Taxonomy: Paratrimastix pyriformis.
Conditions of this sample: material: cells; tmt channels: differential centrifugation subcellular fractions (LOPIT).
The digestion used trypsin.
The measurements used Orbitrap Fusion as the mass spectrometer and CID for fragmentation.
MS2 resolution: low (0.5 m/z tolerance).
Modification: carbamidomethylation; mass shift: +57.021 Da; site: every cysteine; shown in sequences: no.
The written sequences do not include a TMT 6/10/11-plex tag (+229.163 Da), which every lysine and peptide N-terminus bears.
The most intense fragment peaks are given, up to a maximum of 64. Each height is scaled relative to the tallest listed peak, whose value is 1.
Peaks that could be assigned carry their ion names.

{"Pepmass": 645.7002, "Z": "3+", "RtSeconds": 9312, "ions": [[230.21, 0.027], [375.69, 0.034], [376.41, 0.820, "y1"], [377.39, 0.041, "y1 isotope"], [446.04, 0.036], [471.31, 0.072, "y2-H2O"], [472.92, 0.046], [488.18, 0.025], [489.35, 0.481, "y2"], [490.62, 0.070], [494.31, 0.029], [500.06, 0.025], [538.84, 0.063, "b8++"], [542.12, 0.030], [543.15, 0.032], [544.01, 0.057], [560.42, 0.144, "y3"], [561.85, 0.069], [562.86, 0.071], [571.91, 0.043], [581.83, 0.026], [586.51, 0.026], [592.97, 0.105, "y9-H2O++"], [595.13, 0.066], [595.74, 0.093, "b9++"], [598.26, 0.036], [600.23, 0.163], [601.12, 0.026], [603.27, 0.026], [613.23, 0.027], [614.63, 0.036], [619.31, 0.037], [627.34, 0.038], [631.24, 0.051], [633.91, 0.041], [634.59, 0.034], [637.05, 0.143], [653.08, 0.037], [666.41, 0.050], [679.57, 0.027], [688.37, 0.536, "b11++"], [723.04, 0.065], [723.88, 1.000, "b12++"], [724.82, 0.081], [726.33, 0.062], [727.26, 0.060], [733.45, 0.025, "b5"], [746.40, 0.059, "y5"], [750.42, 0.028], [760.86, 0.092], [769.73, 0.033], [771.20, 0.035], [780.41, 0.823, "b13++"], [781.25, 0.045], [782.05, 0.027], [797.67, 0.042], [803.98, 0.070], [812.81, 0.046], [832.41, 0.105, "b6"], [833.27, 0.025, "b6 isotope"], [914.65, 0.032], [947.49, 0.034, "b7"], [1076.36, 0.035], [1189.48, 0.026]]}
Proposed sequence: EFGGLVDELDAALK
Estimated probability: 99%
Formula: C82[13C]8H145N17[15N]2O27
Monoisotopic mass: 1934.0766 Da
Source protein: Oligoendopeptidase F (PAPYR_8097, A0ABQ8UG04)
Protein positions: 614-627
Neutral mass: 1934.079 Da
Stretches of unproven order: E1-L5, D10-A11